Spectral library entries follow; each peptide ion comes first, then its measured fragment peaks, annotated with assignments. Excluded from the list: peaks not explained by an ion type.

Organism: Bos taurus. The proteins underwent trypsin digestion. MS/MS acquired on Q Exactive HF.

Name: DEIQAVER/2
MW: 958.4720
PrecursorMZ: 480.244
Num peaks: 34
72.081 172 V immonium
84.045 77 E-H2O immonium
86.097 846 L/I immonium
88.040 91 a1
101.071 107 Q immonium
102.056 75 E immonium
157.109 13 y1-H2O
158.093 17 y1-NH3
171.112 17 internal AV
175.119 219 y1
200.102 24 internal QA
201.122 46 internal VE-CO
217.082 602 a2
227.065 20 b2-H2O
229.116 28 internal VE
242.149 142 internal IQ
245.077 999 b2
287.133 34 y2-NH3
292.661 80 y5-H2O++
299.171 27 internal QAV
301.664 15 y5++
304.161 108 y2
313.187 25 internal IQA
330.163 25 a3
340.151 20 b3-H2O
358.160 81 b3
358.208 55 y6++
403.230 183 y3
474.267 692 y4
557.254 32 b5
584.315 94 y5-H2O
585.300 181 y5-NH3
602.325 767 y5
715.408 295 y6
ID confidence: high

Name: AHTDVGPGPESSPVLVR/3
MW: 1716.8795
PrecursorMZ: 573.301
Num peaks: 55
127.087 56 internal GP-CO
155.081 80 internal GP
169.134 125 internal PV-CO
175.119 258 y1
185.092 42 internal SP
197.128 93 internal PV
199.108 147 internal PE-CO
209.104 261 b2
212.102 36 internal GPG
227.102 396 internal PE
274.187 86 y2
284.124 76 internal GPE
292.200 234 y5++
296.124 107 internal PES-H2O
310.150 61 b3
310.212 30 internal PVL
314.134 62 internal PES
339.664 36 b7++
359.166 42 b8-H2O++
368.177 82 b8++
381.178 86 internal PGPE
387.271 131 y3
416.704 36 b9++
425.176 130 b4
453.205 28 internal HTDV
472.218 40 b10-H2O++
481.217 28 b10++
483.275 142 y9-H2O++
486.340 100 y4
492.279 259 y9++
496.251 82 a5
506.235 89 b5-H2O
524.248 377 b5
553.270 41 a6
560.312 30 y11-H2O++
563.257 163 b6-H2O
566.366 45 y5-NH3
569.313 50 y11++
581.267 519 b6
583.392 999 y5
670.423 333 y6
678.319 38 b7
707.350 82 a8
717.332 143 b8-H2O
735.341 647 b8
739.447 38 y7-H2O
746.393 32 y15-H2O++
757.455 695 y7
868.485 112 y8-H2O
886.499 239 y8
961.435 64 b10
983.554 161 y9
1030.463 27 b11-H2O
1040.573 162 y10
1117.489 29 b12-H2O
ID confidence: high